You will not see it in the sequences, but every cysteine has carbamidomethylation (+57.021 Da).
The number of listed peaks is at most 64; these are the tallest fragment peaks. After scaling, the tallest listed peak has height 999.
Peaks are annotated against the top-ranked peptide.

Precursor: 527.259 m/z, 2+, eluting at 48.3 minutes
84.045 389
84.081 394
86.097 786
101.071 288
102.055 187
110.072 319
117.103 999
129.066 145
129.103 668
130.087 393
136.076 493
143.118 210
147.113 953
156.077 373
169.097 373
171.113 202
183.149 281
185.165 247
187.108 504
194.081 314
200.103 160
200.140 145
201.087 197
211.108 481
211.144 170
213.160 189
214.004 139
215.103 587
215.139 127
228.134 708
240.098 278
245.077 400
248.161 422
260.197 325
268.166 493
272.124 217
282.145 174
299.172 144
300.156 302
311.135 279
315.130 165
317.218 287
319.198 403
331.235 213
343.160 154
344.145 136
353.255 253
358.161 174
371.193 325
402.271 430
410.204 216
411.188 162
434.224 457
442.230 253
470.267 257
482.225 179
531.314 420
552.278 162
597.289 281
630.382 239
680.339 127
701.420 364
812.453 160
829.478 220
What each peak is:
y1 +K	147.11
y2 +T	248.16
y3 +A	319.20
y4 +N[+0.9840]	434.22
y5 +Y	597.29
b2 +VD	215.10
b3 +E	344.15
y1-18	129.10
y1-17	130.09
a2	187.11
internal DEL	358.16
imm(E-18)	84.05
imm(K-17)	84.08
imm(L/I)	86.10
imm(E)	102.06
imm(Y)	136.08
Peptide matches:
1. VDELYN[+0.9840]ATK (0.99)
Mods: deamidation on N6 | Elemental formula: C46H72N10O18 | Matched intensity: 35% | Bonds covered: 7 of 8 | Protein match: Superoxide dismutase [Mn/Fe] 1 (sodA, P0A0J1) | Protein positions: 191-199 | Measured neutral mass: 1052.503 Da | Order taken from the database: V1-D2

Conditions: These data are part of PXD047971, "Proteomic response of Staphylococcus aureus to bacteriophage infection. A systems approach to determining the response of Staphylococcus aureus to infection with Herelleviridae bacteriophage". The biological source of the sample is Staphylococcus aureus. Experimental condition: strain: SA191REV (sequence type 239); material: cells; medium: LB. Digestion protease: trypsin. Instrument used: Q Exactive HF.